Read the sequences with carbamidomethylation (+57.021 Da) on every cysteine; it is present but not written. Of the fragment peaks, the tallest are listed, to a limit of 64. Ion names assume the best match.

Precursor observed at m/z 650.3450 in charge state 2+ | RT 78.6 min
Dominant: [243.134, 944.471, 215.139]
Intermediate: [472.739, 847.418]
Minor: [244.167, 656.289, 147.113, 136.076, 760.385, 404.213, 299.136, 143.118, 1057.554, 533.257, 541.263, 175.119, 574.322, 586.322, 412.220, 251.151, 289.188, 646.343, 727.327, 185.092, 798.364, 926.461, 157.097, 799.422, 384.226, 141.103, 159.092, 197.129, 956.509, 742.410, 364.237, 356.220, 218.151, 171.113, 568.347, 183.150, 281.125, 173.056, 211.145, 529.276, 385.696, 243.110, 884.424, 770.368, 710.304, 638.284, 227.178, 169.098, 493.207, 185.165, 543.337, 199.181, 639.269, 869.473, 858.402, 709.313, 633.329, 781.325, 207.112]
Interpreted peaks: y1 = 147.113, y2 = 218.151, y3 = 289.188, y4 = 404.213, y5 = 533.257, y6 = 646.343, y7 = 760.385, y8 = 847.418, y9 = 944.471, y9++ = 472.739, y10 = 1057.554, y10++ = 529.276, b2 = 243.134, b3 = 356.220, y9-H2O = 926.461, a2 = 215.139, internal PS-CO = 157.097, internal IP-CO = 183.150, internal PS = 185.092, internal IP = 211.145, internal PSN-H2O = 281.125, internal PSN = 299.136, internal IPSN = 412.220, internal PSNLE = 541.263, internal PSNLED = 656.289
ID: LEIPSNLEDAAK
Match confidence: confident, 99%
Alternatives: -
Molecular formula: C56H94N14O21 | Precursor mass error: +2.8 ppm | Backbone bonds with an ion: 10 of 11 | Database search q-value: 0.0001 | Protein match: Lipocalin/cytosolic fatty-acid binding domain-containing protein (101745319, A0A8R2AL07) | Residues: 92-103 | Stretches of unproven order: L1-E2

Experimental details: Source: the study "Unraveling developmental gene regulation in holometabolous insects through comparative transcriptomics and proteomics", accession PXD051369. This sample is of Bombyx mori origin. The sample: material: whole animal; time: pupa, day 3 post-pupation; stage: pupa. Digestion was done with trypsin. Fragment spectra were generated by HCD and measured on Orbitrap Exploris 480.